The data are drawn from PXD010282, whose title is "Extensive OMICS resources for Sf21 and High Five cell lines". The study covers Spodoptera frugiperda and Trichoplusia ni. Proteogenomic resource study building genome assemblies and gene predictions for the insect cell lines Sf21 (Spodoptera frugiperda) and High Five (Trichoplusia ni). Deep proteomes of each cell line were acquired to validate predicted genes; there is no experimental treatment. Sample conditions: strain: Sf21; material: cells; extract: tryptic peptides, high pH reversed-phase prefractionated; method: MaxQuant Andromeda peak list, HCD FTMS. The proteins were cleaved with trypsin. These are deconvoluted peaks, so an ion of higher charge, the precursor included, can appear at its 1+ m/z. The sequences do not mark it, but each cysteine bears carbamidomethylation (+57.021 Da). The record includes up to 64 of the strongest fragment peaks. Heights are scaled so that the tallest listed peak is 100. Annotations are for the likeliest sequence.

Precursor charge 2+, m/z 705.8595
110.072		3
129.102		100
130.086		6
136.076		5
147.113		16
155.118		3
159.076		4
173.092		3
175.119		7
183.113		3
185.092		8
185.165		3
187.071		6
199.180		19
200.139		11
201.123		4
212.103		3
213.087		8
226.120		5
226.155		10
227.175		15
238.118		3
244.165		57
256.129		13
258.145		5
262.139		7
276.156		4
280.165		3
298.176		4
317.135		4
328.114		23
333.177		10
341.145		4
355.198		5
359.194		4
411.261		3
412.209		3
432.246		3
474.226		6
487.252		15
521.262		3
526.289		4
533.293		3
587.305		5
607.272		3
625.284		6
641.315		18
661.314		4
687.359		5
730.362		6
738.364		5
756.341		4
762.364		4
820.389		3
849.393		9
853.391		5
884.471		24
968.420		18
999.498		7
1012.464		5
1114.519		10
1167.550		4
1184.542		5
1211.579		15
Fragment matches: 129.102 = y1-H2O; 130.086 = y1-NH3; 147.113 = y1; 183.113 = b2-NH3; 200.139 = b2; 226.155 = y2-H2O; 244.165 = y2; 280.165 = b3-NH3; 298.176 = internal PSL; 328.114 = internal PDD; 359.194 = y3; 411.261 = internal PSLL; 526.289 = internal PSLLD; 587.305 = y5; 607.272 = b6-NH3; 625.284 = internal PDDPSL; 641.315 = internal PSLLDD; 884.471 = y8; 999.498 = y9; 1114.519 = y10; 1167.550 = b11; 1211.579 = y11
Peptide candidates: {"AKPDDPSLLDDPK": "99%"}
Mods: none
Theoretical neutral mass: 1409.7038 Da
Mass error: +0.4 ppm
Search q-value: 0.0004
Cleavage: one end was not made by the enzyme